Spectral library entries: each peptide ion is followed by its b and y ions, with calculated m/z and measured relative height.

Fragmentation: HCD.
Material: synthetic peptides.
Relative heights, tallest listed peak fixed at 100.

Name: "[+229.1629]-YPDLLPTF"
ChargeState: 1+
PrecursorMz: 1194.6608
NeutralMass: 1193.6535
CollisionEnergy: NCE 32
peak_list:
  267.134: 2  # y(2)
  364.187: 16  # y(3)
  393.234: 45  # b(1)
  477.271: 3  # y(4)
  490.286: 2  # b(2)
  605.313: 100  # b(3)
  718.397: 93  # b(4)
  802.435: 6  # y(7)
  831.481: 96  # b(5)
  928.534: 2  # b(6)
  1029.582: 5  # b(7)

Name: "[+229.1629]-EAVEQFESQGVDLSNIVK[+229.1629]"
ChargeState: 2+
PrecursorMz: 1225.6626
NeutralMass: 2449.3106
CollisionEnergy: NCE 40
peak_list:
  359.213: 73  # b(1)
  376.276: 100  # y(1)
  430.250: 81  # b(2)
  475.344: 50  # y(2)
  529.318: 63  # b(3)
  588.428: 15  # y(3)
  658.361: 65  # b(4)
  702.471: 15  # y(4)
  759.422: 10  # y(12)²⁺
  786.419: 58  # b(5)
  789.503: 19  # y(5)
  902.587: 20  # y(6)
  933.488: 25  # b(6)
  1017.614: 12  # y(7)
  1062.531: 25  # b(7)
  1116.683: 2  # y(8)
  1149.562: 11  # b(8)
  1173.704: 8  # y(9)
  1277.621: 6  # b(9)
  1334.643: 7  # b(10)
  1388.795: 5  # y(11)
  1433.711: 2  # b(11)
  1548.738: 5  # b(12)

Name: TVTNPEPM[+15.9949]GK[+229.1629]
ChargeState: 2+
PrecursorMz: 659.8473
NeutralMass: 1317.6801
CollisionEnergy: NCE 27
peak_list:
  201.123: 19  # b(2)
  302.171: 11  # b(3)
  416.214: 21  # b(4)
  433.297: 5  # y(2)
  452.244: 90  # y(6)²⁺
  509.265: 34  # y(7)²⁺
  559.789: 30  # y(8)²⁺
  642.309: 21  # b(6)
  677.385: 100  # y(4)
  806.428: 9  # y(5)
  903.481: 58  # y(6)

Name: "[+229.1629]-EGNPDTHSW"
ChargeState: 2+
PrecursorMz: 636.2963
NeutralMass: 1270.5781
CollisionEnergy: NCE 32
peak_list:
  205.097: 4  # y(1)
  292.129: 12  # y(2)
  359.213: 4  # b(1)
  416.234: 2  # b(2)
  429.188: 12  # y(3)
  490.735: 36  # b(7)²⁺
  534.251: 50  # b(8)²⁺
  742.357: 100  # b(5)
  843.405: 91  # b(6)
  913.380: 2  # y(8)
  980.464: 9  # b(7)

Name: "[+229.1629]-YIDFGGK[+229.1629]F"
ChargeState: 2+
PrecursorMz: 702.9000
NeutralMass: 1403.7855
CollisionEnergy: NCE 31
peak_list:
  166.086: 1  # y(1)
  506.318: 19  # b(2)
  523.344: 10  # y(2)
  580.366: 8  # y(3)
  620.361: 29  # b(7)²⁺
  621.345: 100  # b(3)
  637.387: 27  # y(4)
  768.413: 13  # b(4)
  784.456: 89  # y(5)
  825.434: 8  # b(5)
  882.456: 9  # b(6)
  899.482: 32  # y(6)

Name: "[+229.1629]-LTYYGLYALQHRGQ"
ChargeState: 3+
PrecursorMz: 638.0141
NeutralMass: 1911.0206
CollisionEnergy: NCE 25
peak_list:
  147.076: 5  # y(1)
  204.098: 4  # y(2)
  249.133: 15  # y(4)²⁺
  313.162: 13  # y(5)²⁺
  343.254: 5  # b(1)
  360.199: 38  # y(3)
  369.704: 42  # y(6)²⁺
  405.222: 53  # y(7)²⁺
  444.302: 3  # b(2)
  486.754: 76  # y(8)²⁺
  497.258: 96  # y(4)
  543.296: 12  # y(9)²⁺
  571.807: 12  # y(10)²⁺
  607.365: 19  # b(3)
  625.316: 100  # y(5)
  653.339: 4  # y(11)²⁺
  738.401: 58  # y(6)
  770.429: 10  # b(4)
  776.922: 9  # b(11)²⁺
  785.394: 3  # y(13)²⁺
  809.438: 50  # y(7)
  827.450: 70  # b(5)
  854.972: 4  # b(12)²⁺
  883.483: 5  # b(13)²⁺
  940.534: 83  # b(6)
  972.501: 26  # y(8)
  1085.585: 1  # y(9)
  1103.597: 14  # b(7)
  1142.607: 3  # y(10)
  1174.635: 23  # b(8)
  1287.719: 6  # b(9)
  1415.777: 3  # b(10)

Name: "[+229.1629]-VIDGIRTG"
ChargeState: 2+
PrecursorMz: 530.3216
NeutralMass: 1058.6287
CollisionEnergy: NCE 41
peak_list:
  177.087: 7  # y(2)
  329.239: 26  # b(1)
  333.188: 4  # y(3)
  442.323: 7  # b(2)
  446.272: 4  # y(4)
  492.806: 2  # b(7)²⁺
  503.294: 100  # y(5)
  557.350: 46  # b(3)
  614.371: 58  # b(4)
  618.321: 7  # y(6)
  727.455: 13  # b(5)
  731.405: 16  # y(7)

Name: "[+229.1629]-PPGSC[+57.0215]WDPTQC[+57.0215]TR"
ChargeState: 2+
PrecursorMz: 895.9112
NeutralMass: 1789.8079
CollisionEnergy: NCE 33
peak_list:
  175.119: 5  # y(1)
  276.167: 1  # y(2)
  327.223: 2  # b(1)
  436.197: 1  # y(3)
  481.297: 1  # b(3)
  568.329: 3  # b(4)
  728.360: 3  # b(5)
  762.356: 100  # y(6)
  877.383: 1  # y(7)
  914.439: 3  # b(6)
  1029.466: 59  # b(7)
  1063.463: 1  # y(8)
  1227.567: 1  # b(9)
  1355.625: 1  # b(10)
  1367.547: 1  # y(11)
  1464.599: 6  # y(12)
  1616.703: 1  # b(12)

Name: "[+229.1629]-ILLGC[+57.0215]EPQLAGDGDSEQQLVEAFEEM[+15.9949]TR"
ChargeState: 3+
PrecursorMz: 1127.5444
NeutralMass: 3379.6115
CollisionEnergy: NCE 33
peak_list:
  175.119: 9  # y(1)
  276.167: 9  # y(2)
  343.254: 11  # b(1)
  423.202: 6  # y(3)
  456.338: 18  # b(2)
  552.245: 12  # y(4)
  569.422: 25  # b(3)
  626.444: 10  # b(4)
  681.287: 24  # y(5)
  786.474: 21  # b(5)
  828.356: 27  # y(6)
  899.393: 29  # y(7)
  915.517: 100  # b(6)
  1028.435: 55  # y(8)
  1140.628: 33  # b(8)
  1240.588: 17  # y(10)
  1253.713: 26  # b(9)
  1324.750: 34  # b(10)
  1368.646: 7  # y(11)
  1496.798: 7  # b(12)

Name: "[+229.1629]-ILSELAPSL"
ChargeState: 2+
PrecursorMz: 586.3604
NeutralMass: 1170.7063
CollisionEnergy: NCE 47
peak_list:
  132.102: 7  # y(1)
  219.134: 29  # y(2)
  316.187: 28  # y(3)
  343.254: 60  # b(1)
  456.338: 40  # b(2)
  543.370: 48  # b(3)
  672.413: 100  # b(4)
  785.497: 18  # b(5)
  856.534: 3  # b(6)